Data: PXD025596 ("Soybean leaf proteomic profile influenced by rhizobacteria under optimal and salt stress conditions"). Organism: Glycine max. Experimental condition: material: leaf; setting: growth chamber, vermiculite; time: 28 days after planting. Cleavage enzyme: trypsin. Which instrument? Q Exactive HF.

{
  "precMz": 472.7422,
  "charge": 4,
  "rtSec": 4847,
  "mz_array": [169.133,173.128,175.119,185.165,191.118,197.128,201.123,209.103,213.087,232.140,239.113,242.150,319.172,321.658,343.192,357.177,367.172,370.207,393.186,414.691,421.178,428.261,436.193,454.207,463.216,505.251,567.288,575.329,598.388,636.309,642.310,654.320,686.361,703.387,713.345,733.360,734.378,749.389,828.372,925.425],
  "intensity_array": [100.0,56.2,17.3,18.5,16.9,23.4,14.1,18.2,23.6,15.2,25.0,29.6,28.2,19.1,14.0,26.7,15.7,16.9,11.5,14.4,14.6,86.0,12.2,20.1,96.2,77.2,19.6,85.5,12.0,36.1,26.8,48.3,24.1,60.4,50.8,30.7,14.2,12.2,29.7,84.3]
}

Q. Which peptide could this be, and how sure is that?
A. SLTHQSIPVPDAHWSGR - secure, 99%

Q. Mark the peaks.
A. 175.119: y1 +R, 232.140: y2 +G, 319.172: y3 +S, 505.251: y4 +W, 642.310: y5 +H, 321.658: y5++, 713.345: y6 +A, 357.177: y6++, 828.372: y7 +D, 414.691: y7++, 925.425: y8 +P, 463.216: y8++, 201.123: b2 +SL, 567.288: b5 +THQ, 654.320: b6 +S, 454.207: y8-H2O++, 636.309: b6-H2O, 749.389: b7-H2O, 173.128: a2, 169.133: internal PV-CO, 197.128: internal PV, 209.103: internal AH, 213.087: internal PD, 239.113: internal TH, 367.172: internal THQ

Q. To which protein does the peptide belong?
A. Osmotin-like protein (LOC100818233, I1LQR8), residues 59 to 75.